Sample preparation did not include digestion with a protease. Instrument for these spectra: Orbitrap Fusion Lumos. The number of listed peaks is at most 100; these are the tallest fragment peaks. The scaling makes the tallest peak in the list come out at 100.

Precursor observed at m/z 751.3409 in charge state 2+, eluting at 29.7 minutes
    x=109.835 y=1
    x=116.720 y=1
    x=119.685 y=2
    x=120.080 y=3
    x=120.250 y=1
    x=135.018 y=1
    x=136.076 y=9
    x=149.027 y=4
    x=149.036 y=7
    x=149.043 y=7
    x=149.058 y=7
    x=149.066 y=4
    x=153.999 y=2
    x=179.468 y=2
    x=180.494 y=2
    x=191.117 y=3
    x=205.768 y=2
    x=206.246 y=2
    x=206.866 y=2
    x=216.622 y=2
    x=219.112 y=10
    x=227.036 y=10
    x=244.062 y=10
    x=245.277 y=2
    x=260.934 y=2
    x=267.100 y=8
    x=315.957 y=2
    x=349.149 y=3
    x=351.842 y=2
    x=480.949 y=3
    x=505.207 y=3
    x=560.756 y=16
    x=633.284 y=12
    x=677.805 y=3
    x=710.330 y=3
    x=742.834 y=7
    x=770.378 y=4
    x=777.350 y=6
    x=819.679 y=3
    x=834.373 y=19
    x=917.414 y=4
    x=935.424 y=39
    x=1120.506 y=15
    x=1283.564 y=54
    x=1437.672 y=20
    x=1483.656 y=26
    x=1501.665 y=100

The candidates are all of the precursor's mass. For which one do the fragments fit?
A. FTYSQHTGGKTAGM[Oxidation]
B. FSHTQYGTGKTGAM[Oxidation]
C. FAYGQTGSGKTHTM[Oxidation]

C: FAYGQTGSGKTHTM[Oxidation].

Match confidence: very strong
Explained peaks: 120.080 = immonium F | 136.076 = immonium Y | 191.117 = a2 | 219.112 = b2 | 267.100 = y2 | 349.149 = internal YGQ | 505.207 = y4 | 560.756 = y11^2 | 633.284 = y12-18^2 | 677.805 = y13^2 | 770.378 = y8-64 | 777.350 = y7 | 834.373 = y8 | 917.414 = y9-18 | 935.424 = y9 | 1120.506 = y11 | 1283.564 = y12 | 1501.665 = precursor